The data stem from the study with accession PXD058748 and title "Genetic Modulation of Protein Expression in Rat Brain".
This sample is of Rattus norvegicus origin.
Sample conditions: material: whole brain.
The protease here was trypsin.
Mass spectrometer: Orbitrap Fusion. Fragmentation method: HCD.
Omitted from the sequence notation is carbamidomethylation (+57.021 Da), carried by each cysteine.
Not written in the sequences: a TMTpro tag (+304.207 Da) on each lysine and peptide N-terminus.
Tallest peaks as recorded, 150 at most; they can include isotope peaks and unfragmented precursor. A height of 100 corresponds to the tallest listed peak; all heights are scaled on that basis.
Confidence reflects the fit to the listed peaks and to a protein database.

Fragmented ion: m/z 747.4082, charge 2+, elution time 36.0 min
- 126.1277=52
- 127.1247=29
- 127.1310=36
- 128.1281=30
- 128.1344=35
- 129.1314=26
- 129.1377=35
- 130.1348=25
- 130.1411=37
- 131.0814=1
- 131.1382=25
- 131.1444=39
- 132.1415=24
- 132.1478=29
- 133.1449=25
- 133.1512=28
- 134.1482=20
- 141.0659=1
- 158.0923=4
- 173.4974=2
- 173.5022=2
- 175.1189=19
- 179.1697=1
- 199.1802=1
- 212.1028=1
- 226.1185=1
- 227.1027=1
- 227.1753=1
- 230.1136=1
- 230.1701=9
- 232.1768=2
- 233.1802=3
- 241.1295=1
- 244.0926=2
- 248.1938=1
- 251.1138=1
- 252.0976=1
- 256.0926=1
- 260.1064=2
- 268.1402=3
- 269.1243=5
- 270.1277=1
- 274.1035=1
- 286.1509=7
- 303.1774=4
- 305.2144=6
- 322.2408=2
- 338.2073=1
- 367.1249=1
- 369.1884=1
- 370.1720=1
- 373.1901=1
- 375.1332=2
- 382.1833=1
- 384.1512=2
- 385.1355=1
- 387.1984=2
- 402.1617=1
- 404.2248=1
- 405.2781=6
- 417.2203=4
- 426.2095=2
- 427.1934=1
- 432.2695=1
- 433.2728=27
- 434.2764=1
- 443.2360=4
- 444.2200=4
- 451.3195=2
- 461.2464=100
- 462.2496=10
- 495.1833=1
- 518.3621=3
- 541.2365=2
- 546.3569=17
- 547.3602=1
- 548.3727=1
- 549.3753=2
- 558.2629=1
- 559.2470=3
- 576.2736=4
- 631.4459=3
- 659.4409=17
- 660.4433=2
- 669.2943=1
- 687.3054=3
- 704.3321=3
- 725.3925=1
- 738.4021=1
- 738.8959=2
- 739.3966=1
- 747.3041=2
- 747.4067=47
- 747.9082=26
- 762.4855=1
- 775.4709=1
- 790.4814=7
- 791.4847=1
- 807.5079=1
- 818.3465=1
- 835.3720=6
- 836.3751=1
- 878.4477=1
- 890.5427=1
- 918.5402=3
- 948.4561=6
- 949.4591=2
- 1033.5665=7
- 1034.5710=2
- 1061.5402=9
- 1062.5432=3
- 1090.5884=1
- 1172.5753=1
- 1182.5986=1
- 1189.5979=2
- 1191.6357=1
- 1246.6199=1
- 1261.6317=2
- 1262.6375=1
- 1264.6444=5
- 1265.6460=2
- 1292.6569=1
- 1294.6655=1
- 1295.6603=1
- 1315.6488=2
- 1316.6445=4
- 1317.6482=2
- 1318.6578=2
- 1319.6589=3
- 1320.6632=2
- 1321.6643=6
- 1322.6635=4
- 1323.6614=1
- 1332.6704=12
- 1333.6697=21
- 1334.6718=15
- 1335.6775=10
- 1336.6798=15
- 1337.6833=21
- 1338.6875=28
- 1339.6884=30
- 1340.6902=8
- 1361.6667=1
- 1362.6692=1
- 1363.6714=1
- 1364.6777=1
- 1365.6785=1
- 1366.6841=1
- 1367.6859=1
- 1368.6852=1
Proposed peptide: QLLMQDGTQR (99%)
Formula: C56[13C]7H109N17[15N]2O20S | Monoisotopic mass: 1492.7993 Da | Mass error: +1.7 ppm | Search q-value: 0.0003 | From protein: Mitochondrial glutamate carrier 2 (Slc25a18, Q505J6) | Residues: 96-105 | Organism: Rattus norvegicus | Precursor neutral mass: 1492.802 Da
Marked peaks: tag reporter (126.1277) | tag reporter (127.1247) | tag reporter (127.1310) | tag reporter (128.1281) | tag reporter (128.1344) | tag reporter (129.1314) | tag reporter (129.1377) | tag reporter (130.1348) | tag reporter (130.1411) | tag reporter (131.1382) | tag reporter (131.1444) | tag reporter (132.1415) | tag reporter (132.1478) | tag reporter (133.1449) | tag reporter (133.1512) | tag reporter (134.1482) | y1-NH3 (158.0923) | y1 (175.1189) | int LL-CO (199.1802) | int TQ-H2O (212.1028) | int LL (227.1753) | int TQ (230.1136) | int QD (244.0926) | int DGT-H2O (256.0926) | int MQ (260.1064) | int DGT (274.1035) | y2-NH3 (286.1509) | y2 (303.1774) | tag ion (305.2144) | int LMQ (373.1901) | int MQD (375.1332) | y3-NH3 (387.1984) | int QDGT (402.1617) | y3 (404.2248) | a1 (405.2781) | b1 (433.2728) | b1 iso1 (434.2764) | y4-H2O (443.2360) | y4-NH3 (444.2200) | y4 (461.2464) | y4 iso1 (462.2496) | a2 (518.3621) | b2 (546.3569) | b2 iso1 (547.3602) | y5-H2O (558.2629) | y5-NH3 (559.2470) | y5 (576.2736) | a3 (631.4459) | b3 (659.4409) | b3 iso1 (660.4433) | y6-NH3 (687.3054) | y6 (704.3321) | prec-H2O^2 (738.4021) | prec-NH3^2 (738.8959) | prec-NH3^2 iso1 (739.3966) | prec^2 (747.4067) | prec^2 iso1 (747.9082) | a4 (762.4855) | b4 (790.4814) | b4 iso1 (791.4847) | y7-NH3 (818.3465) | y7 (835.3720) | y7 iso1 (836.3751) | a5 (890.5427) | b5 (918.5402) | y8 (948.4561) | y8 iso1 (949.4591) | b6 (1033.5665) | b6 iso1 (1034.5710) | y9 (1061.5402) | y9 iso1 (1062.5432) | b7 (1090.5884) | b8 (1191.6357)